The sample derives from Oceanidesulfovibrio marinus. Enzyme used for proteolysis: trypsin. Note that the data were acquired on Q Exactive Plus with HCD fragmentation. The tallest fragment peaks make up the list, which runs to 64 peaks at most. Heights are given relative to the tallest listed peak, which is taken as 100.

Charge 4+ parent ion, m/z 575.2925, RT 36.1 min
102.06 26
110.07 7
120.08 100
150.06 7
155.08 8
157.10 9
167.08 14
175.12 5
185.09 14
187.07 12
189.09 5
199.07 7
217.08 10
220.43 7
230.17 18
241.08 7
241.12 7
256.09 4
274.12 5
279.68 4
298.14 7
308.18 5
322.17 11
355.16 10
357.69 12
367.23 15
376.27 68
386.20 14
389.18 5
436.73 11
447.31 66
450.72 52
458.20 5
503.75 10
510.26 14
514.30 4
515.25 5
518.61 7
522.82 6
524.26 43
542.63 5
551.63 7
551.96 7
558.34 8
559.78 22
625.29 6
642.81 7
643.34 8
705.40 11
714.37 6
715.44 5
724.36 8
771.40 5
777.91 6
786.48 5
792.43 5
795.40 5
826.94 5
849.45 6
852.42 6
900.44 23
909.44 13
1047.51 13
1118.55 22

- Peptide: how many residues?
  The peptide is 17 residues long.

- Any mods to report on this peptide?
  Yes, it bears a TMT 6/10/11-plex tag on the N-terminus and a TMT 6/10/11-plex tag on K17.

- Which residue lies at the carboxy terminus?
  Lysine, symbol K.

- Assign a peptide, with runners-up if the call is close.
  [TMT6plex]-HFEAGEFAPSFGSEEAK[TMT6plex] (prob. 0.99)

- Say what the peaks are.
  102.06 → imm E
110.07 → imm H
120.08 → imm F
157.10 → PS-28 internal
167.08 → PS-18 internal
185.09 → PS internal
187.07 → GE internal
189.09 → SE-28 internal
199.07 → SE-18 internal
217.08 → SE internal
230.17 → intact tag
279.68 → y3-18(2+)
322.17 → b3(2+)
357.69 → b4(2+)
367.23 → b1
376.27 → y1
386.20 → b5(2+)
389.18 → PSFG internal
447.31 → y2
450.72 → b6(2+)
514.30 → b2
515.25 → b7-18(2+)
524.26 → b7(2+)
558.34 → y3-18
559.78 → b8(2+)
642.81 → b10-18(2+)
643.34 → b3
705.40 → y4
714.37 → b4
771.40 → b5
792.43 → y5
849.45 → y6
900.44 → b6
1047.51 → b7
1118.55 → b8

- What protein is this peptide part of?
  cytochrome-c3 hydrogenase (DQK91_07030, A0A6P1ZIM3), residues 243 to 259.

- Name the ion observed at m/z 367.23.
  Assignment for m/z 367.23: b1, i.e. the first residue (H), charge 1+.

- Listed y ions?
  y1, y2, y4, y5 and y6.

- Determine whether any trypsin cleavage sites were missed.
  Zero.